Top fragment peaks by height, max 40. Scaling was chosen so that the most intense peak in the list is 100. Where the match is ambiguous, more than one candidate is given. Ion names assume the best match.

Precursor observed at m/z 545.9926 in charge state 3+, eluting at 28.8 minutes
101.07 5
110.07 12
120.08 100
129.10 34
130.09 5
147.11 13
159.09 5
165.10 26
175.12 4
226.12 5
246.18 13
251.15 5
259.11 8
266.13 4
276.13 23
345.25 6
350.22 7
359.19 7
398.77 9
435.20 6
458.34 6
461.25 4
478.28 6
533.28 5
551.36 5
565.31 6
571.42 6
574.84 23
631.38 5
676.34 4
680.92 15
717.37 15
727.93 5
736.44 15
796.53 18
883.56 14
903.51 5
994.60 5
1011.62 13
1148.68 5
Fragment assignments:
y1 +K	147.11
y2 +V	246.18
y3 +V	345.25
y4 +L	458.34
y5 +L	571.42
y7 +PQ	796.53
y7++	398.77
y8 +S	883.56
y9 +Q	1011.62
y10 +H	1148.68
y10++	574.84
y11++ +I	631.38
y12++ +V	680.92
b2 +FQ	276.13
b9++	533.28
y1-H2O	129.10
y1-NH3	130.09
y9-NH3	994.60
b2-NH3	259.11
int PQ	226.12
int IH	251.15
int HQ	266.13
int VIH	350.22
int QVIH	478.28
int PQLLV	551.36
Q immonium	101.07
H immonium	110.07
F immonium	120.08
Likeliest peptide: FQVIHQSPQLLVVK [0.99]
PTMs: none
Molecular formula: C77H126N20O19
Error: +3.1 ppm
Backbone bonds with an ion: 11 of 13
From protein: Hypothetical cytosolic protein (Celly_2653, F0R9X5)
Species: Cellulophaga lytica
Neutral mass: 1634.956 Da

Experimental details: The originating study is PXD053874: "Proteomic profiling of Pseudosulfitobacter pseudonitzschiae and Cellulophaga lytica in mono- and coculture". Species in the dataset: Cellulophaga lytica and Pseudosulfitobacter pseudonitzschiae. Conditions of this sample: material: cells from agar colonies; medium: RMAR agar (1.2% agar). Cleavage enzyme: trypsin. How were the spectra acquired? On Orbitrap Exploris 480, using HCD.